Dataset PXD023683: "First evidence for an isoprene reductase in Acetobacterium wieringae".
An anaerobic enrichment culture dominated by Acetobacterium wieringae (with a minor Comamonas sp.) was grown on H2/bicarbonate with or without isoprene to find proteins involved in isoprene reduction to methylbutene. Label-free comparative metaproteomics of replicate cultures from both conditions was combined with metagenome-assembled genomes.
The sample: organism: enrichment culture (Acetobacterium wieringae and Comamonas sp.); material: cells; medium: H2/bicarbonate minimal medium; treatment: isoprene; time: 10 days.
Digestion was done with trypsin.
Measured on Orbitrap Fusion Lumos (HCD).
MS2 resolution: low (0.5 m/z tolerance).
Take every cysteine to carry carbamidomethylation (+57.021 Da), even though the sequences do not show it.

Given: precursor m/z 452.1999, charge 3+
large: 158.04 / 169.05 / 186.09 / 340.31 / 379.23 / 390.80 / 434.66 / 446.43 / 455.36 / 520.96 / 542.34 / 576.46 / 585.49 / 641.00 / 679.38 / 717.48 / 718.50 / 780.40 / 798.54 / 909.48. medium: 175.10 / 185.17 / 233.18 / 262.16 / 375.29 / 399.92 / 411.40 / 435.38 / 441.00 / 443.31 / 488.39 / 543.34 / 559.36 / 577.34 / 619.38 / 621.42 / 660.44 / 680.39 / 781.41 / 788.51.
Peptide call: GQEMETHYFGR
Match confidence: almost certain, 99%
Runners-up: nothing close
PTMs: none
Molecular formula: C58H83N17O19S
Calculated monoisotopic mass: 1353.5772 Da
Mass error: +0.5 ppm
Matched intensity: 54%
Bonds covered: 8 of 10
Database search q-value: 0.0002
Observed mass: 1353.578 Da
Assigned peaks: [(158.04, "a2"), (169.05, "b2-NH3"), (175.10, "y1"), (186.09, "b2"), (340.31, "y5++"), (379.23, "y3"), (390.80, "y6++ or y9+++"), (446.43, "precursor-H2O+++"), (455.36, "y7++"), (520.96, "y8++"), (542.34, "y4"), (543.34, "y4 M+1"), (585.49, "y9++"), (679.38, "y5"), (680.39, "y5 M+1"), (780.40, "y6"), (781.41, "y6 M+1"), (909.48, "y7")]